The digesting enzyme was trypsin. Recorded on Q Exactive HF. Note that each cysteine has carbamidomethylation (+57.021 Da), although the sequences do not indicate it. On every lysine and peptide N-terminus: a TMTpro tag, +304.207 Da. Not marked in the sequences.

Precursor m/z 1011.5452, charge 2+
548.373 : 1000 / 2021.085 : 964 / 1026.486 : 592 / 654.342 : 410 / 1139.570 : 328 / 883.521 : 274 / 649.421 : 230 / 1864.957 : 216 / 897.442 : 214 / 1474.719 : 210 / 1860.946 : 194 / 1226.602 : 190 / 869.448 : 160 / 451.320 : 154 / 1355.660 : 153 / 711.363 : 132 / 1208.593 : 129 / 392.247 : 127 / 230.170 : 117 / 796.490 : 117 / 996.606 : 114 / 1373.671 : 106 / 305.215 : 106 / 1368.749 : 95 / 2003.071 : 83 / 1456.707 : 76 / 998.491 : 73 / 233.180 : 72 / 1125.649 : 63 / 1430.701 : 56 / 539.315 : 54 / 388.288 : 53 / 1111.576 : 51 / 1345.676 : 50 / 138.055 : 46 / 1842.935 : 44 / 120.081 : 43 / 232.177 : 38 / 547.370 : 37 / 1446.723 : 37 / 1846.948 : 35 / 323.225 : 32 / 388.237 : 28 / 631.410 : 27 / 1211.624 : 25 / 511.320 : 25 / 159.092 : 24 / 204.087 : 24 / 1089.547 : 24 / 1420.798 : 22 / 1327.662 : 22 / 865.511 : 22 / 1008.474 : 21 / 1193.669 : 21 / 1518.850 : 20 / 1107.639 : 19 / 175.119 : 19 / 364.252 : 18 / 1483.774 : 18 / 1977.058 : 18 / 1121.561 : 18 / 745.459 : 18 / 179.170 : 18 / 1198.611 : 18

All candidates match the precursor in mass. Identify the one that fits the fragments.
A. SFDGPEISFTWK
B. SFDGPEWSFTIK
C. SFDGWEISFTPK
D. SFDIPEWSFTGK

C (SFDGWEISFTPK). Matched b and y ions by option: 7 for A, 7 for B, 19 for C and 6 for D.

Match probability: 99%
What each peak is:
120.081	imm(F)
159.092	imm(W)
305.215	cleaved tag
364.252	a1
392.247	b1
451.320	y1
511.320	a2
539.315	b2
548.373	y2
631.410	y3-H2O
649.421	y3
654.342	b3
711.363	b4
796.490	y4
865.511	y5-H2O
869.448	a5
883.521	y5
897.442	b5
996.606	y6
998.491	a6
1008.474	b6-H2O
1026.486	b6
1107.639	y7-H2O
1111.576	a7
1121.561	b7-H2O
1125.649	y7
1139.570	b7
1198.611	a8
1208.593	b8-H2O
1226.602	b8
1345.676	a9
1355.660	b9-H2O
1368.749	y9
1373.671	b9
1446.723	a10
1456.707	b10-H2O
1474.719	b10
1483.774	y10